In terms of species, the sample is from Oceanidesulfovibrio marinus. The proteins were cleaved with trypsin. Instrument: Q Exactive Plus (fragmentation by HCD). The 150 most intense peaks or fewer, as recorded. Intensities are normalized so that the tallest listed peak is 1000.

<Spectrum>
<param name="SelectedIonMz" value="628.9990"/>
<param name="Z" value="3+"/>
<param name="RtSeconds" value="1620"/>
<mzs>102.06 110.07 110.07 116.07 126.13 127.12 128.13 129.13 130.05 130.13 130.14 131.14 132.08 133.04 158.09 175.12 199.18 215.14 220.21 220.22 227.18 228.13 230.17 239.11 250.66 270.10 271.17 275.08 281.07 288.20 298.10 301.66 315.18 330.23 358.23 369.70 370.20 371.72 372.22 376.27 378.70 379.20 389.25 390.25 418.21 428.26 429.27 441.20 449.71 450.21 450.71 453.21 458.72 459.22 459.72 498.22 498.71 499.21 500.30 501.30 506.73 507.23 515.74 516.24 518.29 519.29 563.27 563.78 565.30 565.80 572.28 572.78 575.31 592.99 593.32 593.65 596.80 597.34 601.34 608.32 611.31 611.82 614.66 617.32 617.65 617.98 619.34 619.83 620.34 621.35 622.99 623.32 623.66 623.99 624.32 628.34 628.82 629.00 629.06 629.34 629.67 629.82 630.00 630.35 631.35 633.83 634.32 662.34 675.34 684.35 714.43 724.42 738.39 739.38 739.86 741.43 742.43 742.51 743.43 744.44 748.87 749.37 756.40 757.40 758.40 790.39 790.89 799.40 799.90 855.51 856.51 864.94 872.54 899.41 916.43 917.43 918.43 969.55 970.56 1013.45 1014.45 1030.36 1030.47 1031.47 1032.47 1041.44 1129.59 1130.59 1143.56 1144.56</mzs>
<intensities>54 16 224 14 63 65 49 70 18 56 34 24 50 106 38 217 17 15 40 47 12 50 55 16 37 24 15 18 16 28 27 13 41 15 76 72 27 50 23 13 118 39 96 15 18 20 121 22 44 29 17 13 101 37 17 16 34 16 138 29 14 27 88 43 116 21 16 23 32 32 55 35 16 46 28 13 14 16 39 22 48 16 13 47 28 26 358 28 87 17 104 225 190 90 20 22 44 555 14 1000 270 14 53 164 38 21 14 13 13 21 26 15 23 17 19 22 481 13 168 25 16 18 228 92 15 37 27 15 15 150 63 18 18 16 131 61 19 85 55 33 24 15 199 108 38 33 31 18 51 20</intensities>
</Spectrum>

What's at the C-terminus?
Arginine (R)

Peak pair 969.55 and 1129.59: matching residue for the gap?
The two peaks differ by 160.04; this matches cysteine (C) with carbamidomethylation, residue mass 160.03.

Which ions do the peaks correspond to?
precursor^3 = 629.00; b5 = 742.43; y5 = 619.34; y6 = 756.40; precursor-NH3^3 = 623.32; immonium H = 110.07; y1 = 175.12; y8 = 1030.47; precursor-NH3^3 M+1 = 623.66; b5 M+1 = 743.43; b6 = 855.51; b3 = 500.30; y7 = 916.43; b2 = 429.27; y6^2 = 378.70; y4 = 518.29; y8 M+1 = 1031.47; immonium C(cam) = 133.04; precursor-H2O^3 = 622.99; y7^2 = 458.72; y3 = 389.25; y6 M+1 = 757.40; precursor-NH3^3 M+2 = 623.99; y8^2 = 515.74; y5 M+1 = 620.34; b7 = 969.55; b1 = 358.23; y6-H2O^2 = 369.70; reporter = 129.13; reporter = 127.12; b6 M+1 = 856.51; reporter = 126.13; y7 M+1 = 917.43; reporter = 130.13; b7 M+1 = 970.56; whole tag = 230.17; y9^2 = 572.28; immonium E = 102.06; y9 = 1143.56; internal LN = 228.13; reporter = 128.13; y7-H2O^2 = 449.71; y8^2 M+1 = 516.24; y6^2 M+1 = 379.20; y8 M+2 = 1032.47; y1-NH3 = 158.09; y7^2 M+1 = 459.22; b12-H2O^2 = 790.39; y9^2 M+1 = 572.78; reporter = 130.14; y8-NH3 = 1013.45; b8 = 1129.59; y7-H2O^2 M+1 = 450.21; b3 M+1 = 501.30; y2 = 288.20; y8-NH3^2 = 507.23; internal C[+57.0215]H = 298.10; y6-H2O^2 M+1 = 370.20; b12-H2O^2 M+1 = 790.89; a5 = 714.43; b5 M+2 = 744.44; internal C[+57.0215]H-CO = 270.10; reporter = 131.14; y8-NH3 M+1 = 1014.45; y6-H2O = 738.39; b10^2 = 684.35; y4 M+1 = 519.29; b9^2 = 633.83; y9 M+1 = 1144.56; precursor-NH3^3 M+3 = 624.32; y7 M+2 = 918.43; b11-H2O^2 = 739.86; internal NC[+57.0215] = 275.08; b8 M+1 = 1130.59; b11^2 M+1 = 749.37; internal LL-CO = 199.18; y7-H2O^2 M+2 = 450.71; y7^2 M+2 = 459.72; y5 M+2 = 621.35; internal HT = 239.11; y7-NH3 = 899.41; b11^2 = 748.87; y9-H2O^2 = 563.27; b12^2 M+1 = 799.90; y2-NH3 = 271.17; b12^2 = 799.40; y6 M+2 = 758.40; y3 M+1 = 390.25; internal TL = 215.14; b5-H2O = 724.42; a1 = 330.23; y8-H2O^2 = 506.73; b9^2 M+1 = 634.32; y5-NH3^2 = 301.66; b10-H2O^2 = 675.34; internal LL = 227.18

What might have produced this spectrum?
[+229.1629]-QAAELLNC[+57.0215]HTETLR
How sure: 99%

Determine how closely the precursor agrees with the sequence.
Taking 628.9982 as the calculated m/z, the error equals +1.3 ppm.